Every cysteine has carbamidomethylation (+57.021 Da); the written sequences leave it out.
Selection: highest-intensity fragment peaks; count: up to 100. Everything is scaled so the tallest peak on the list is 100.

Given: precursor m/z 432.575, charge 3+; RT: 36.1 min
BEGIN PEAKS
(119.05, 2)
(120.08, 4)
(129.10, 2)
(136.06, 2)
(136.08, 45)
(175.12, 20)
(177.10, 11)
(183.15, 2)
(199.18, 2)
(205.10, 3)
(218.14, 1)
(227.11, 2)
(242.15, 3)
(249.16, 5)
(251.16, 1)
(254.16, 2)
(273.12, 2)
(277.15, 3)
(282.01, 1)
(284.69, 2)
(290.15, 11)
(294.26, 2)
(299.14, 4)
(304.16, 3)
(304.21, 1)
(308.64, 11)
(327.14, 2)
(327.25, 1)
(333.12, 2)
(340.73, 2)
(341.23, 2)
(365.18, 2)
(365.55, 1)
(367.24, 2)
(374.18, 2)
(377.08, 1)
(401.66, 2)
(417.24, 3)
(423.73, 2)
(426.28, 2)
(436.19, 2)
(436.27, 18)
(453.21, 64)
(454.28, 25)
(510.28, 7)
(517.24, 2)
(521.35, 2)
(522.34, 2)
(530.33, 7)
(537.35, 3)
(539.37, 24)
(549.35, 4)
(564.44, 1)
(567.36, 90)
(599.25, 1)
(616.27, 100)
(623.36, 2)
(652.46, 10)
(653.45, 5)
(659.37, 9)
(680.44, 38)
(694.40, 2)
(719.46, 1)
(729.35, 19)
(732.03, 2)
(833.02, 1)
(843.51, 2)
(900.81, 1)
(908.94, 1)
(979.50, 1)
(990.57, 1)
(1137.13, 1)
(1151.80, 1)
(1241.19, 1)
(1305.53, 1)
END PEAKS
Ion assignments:
136.08 Imm-Y
175.12 y1
227.11 y3^2+
249.16 internal LY-CO
254.16 b2
273.12 y2-NH3
277.15 internal LY
290.15 y2
299.14 internal YY-CO
308.64 y4^2+
327.14 internal YY
340.73 b6^2+
365.18 y5^2+
367.24 b3
426.28 a4
436.27 b4-H2O
453.21 y3
454.28 b4
539.37 a5
549.35 b5-H2O
567.36 b5
599.25 y4-NH3
616.27 y4
680.44 b6
729.35 y5
843.51 b7
Proposed peptides:
* RPLSLLYYDR - confident
Elemental formula: C60H94N16O16; Theoretical neutral mass: 1294.7034 Da; Cleavages seen: 8 of 9; Neutral mass: 1294.703 Da; Stretches of unproven order: R1-P2

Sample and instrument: Conditions of this sample: run type: standard. Fragmentation | HCD. Material: synthetic peptides.